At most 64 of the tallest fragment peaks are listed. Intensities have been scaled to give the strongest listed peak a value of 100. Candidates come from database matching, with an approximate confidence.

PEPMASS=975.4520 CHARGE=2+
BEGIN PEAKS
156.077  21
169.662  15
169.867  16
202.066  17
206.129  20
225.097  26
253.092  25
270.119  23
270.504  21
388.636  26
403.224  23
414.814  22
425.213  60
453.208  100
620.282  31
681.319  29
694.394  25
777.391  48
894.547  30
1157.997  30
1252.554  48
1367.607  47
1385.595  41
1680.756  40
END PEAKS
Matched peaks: 253.092 [y2-NH3]; 270.119 [y2]; 425.213 [a4]; 453.208 [b4]; 681.319 [b6]; 1252.554 [y11-NH3]; 1367.607 [y12-NH3]; 1680.756 [b15]
Top candidate: LSDHIDEITREQGGEHN, probability 60%

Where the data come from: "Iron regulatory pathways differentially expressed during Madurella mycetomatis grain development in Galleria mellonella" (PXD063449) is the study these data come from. Taxon: Madurella mycetomatis. Madurella mycetomatis grain formation was studied in a Galleria mellonella larval infection model by transcriptomics. Proteolysis: trypsin. The fragmentation method was HCD, and the measurements were made on Q Exactive.